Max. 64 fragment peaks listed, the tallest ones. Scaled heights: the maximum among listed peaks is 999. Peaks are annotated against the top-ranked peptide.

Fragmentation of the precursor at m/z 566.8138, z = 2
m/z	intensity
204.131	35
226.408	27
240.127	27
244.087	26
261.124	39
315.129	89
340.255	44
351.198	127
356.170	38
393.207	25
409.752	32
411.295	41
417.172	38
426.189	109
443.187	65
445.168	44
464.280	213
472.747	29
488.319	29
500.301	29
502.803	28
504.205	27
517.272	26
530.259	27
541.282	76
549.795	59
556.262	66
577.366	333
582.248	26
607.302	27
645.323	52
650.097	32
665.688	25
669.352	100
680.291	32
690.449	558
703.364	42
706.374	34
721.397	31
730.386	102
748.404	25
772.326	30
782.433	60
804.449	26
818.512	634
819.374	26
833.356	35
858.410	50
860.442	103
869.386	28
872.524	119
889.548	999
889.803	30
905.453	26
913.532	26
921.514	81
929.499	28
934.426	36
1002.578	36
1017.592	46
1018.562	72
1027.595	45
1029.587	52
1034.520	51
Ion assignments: 204.131 y2, 244.087 b2, 315.129 b3, 340.255 internal LLI, 351.198 y3, 409.752 y7²⁺, 443.187 b4, 464.280 y4, 556.262 b5, 577.366 y5, 669.352 b6, 690.449 y6, 782.433 b7, 818.512 y7, 872.524 y8-NH3, 889.548 y8, 929.499 b8, 1017.592 y9
First choice: DQAQLLIFGK
Match confidence: 0.99
Other candidates: nothing close
Chemical formula: C52H85N13O15 | Error: -13.9 ppm | Explained intensity: 65% | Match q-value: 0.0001 | Protein match: ADP/ATP translocase (PDIGIT_LOCUS3987, A0A9W4U8G7) | Position in protein: 298-307 | Taxon: Periconia digitata | Precursor neutral mass: 1131.613 Da

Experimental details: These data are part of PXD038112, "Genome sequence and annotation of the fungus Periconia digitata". This one is from Periconia digitata. Experimental condition: strain: Y3 (CNCM I-4278); material: mycelium. Proteolysis was carried out with trypsin. Instrument: timsTOF Pro.